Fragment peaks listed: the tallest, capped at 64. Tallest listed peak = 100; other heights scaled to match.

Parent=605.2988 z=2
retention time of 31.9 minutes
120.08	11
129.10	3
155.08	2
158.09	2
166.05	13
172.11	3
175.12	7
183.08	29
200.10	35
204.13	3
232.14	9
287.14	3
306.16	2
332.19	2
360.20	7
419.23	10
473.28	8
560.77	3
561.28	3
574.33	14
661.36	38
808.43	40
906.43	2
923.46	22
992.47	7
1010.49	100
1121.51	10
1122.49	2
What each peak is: 175.12 y1 +R, 232.14 y2 +G, 360.20 y3 +Q, 473.28 y4 +L, 574.33 y5 +T, 661.36 y6 +S, 808.43 y7 +F, 923.46 y8 +D, 1010.49 y9 +S, 200.10 b2 +AQ, 287.14 b3 +S, 158.09 y1-NH3, 906.43 y8-NH3, 992.47 y9-H2O, 1121.51 y10-NH3, 560.77 y10-H2O++, 183.08 b2-NH3, 172.11 a2, 120.08 F immonium
Possible peptides:
1. AQSDFSTLQGR - 0.99
Modifications: none
Molecular formula: C50H80N16O19
Calculated mass: 1208.5786 Da
Precursor error: +3.7 ppm
Backbone bonds with an ion: 9 of 10
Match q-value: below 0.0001
Species: Brucella abortus

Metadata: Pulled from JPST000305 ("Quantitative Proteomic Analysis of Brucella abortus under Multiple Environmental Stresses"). Derived from Brucella abortus. Sample details: strain: 104-M; material: cells. Digestion of the proteins employed trypsin. For these measurements the instrument was Q Exactive.